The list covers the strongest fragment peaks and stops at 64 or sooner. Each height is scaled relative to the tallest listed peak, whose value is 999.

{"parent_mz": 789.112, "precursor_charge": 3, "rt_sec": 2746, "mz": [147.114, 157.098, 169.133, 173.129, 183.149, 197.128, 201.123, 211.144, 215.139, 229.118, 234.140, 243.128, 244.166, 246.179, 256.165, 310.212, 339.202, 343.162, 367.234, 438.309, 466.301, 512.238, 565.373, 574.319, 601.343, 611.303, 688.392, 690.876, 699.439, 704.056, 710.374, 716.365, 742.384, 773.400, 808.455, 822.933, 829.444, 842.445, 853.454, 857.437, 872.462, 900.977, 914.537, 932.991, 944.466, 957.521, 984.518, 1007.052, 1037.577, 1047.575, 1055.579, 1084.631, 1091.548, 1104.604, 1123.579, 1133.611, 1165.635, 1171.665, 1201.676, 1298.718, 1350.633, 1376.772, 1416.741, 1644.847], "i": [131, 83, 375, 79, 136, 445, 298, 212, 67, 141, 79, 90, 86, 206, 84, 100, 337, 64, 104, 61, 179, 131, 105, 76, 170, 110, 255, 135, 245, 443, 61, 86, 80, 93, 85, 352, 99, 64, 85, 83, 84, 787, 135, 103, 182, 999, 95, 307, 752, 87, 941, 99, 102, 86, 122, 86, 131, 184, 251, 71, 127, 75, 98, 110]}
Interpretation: VGVPVLGVVENMSGLSQPLKDVK
Match probability: 0.99
Bond coverage: 16 of 22
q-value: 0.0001
Protein match: Cytosolic Fe-S cluster assembly factor NBP35 (NBP35, Q8H1Q2)
Organism: Arabidopsis thaliana
Order not fixed by the main ion series: N11-M12, G14-L15, S16-Q17, P18-D21
Peak identities: 147.114 y1 | 157.098 b2 | 169.133 internal-VP-CO | 173.129 internal-LS-CO | 183.149 internal-PL-CO | 197.128 internal-VP | 201.123 internal-LS | 211.144 internal-PL | 246.179 y2 | 256.165 b3 | 310.212 internal-PVL | 339.202 internal-QPL | 343.162 internal-VEN | 367.234 internal-PVLG | 466.301 internal-PVLGV | 565.373 b6 | 699.439 y6 | 704.056 y20(3+) | 773.400 y14(2+) | 822.933 y15(2+) | 872.462 y16(2+) | 900.977 y17(2+) | 914.537 y8 | 957.521 y18(2+) | 1007.052 y19(2+) | 1055.579 y20(2+) | 1084.631 y10 | 1133.611 y22(2+) | 1171.665 y11 | 1416.741 y13 | 1644.847 y15
Probably co-isolated: DLDGSFSFVVYDSK, 2+, precursor 789.87. Ions: 229.118 b2 | 611.303 y5 | 710.374 y6 | 857.437 y7 | 944.466 y8

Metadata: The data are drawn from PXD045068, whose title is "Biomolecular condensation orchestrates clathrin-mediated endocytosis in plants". The material is from Arabidopsis thaliana. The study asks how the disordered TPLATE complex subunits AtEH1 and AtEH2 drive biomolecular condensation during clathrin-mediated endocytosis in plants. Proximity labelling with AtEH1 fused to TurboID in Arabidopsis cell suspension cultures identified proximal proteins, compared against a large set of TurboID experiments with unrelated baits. PSB-D Arabidopsis cell suspension cultures expressing AtEH1-linker-TurboID; biotinylated proteins streptavidin-enriched and digested; LC-MS/MS on Q Exactive; Mascot search; enrichment scored against unrelated-bait TurboID datasets. Recorded for this sample: strain: PSB-D; material: cell suspension culture. Digestion protease: trypsin. The experiment used Q Exactive as its mass spectrometer.